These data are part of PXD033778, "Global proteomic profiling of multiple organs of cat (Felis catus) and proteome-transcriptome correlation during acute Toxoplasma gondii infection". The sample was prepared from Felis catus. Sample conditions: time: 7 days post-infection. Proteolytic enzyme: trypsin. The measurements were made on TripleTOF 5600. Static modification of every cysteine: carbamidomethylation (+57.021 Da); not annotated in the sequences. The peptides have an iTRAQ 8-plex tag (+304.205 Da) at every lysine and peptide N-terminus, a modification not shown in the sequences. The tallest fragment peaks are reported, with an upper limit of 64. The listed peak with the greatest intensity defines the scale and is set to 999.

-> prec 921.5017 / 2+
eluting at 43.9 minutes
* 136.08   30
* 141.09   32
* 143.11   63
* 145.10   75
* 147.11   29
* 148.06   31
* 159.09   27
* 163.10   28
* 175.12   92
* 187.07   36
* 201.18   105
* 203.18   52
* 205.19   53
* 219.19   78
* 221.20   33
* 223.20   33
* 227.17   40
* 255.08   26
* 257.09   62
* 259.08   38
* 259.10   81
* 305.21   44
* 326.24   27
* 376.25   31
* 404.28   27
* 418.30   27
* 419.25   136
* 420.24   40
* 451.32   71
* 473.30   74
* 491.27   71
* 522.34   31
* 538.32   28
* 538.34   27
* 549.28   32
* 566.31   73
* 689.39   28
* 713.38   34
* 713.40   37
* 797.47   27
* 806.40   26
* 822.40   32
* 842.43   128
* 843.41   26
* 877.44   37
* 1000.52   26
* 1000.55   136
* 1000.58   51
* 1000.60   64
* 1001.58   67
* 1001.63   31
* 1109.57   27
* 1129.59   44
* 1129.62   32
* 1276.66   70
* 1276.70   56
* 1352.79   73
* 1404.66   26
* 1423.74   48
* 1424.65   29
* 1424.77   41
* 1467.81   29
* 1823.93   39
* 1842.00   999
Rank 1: NFFEPTLLSNVTR, probability 0.99
Chemical formula: C77[13C]7H132N21[15N]O24; Error: -5.5 ppm; Explained intensity: 43%; Protein's organism: Felis catus; Measured neutral mass: 1840.989 Da; Order not shown by the fragments: P5-L7, L8-N10, V11-T12
Marked peaks:
y1 175.12
b1 419.25
a2 538.34
b2 566.31
y6 689.39
b3 713.40
b4 842.43
y9 1000.58
y10 1129.62
y11 1276.70
y12 1423.74
b10 1467.81
precursor 1842.00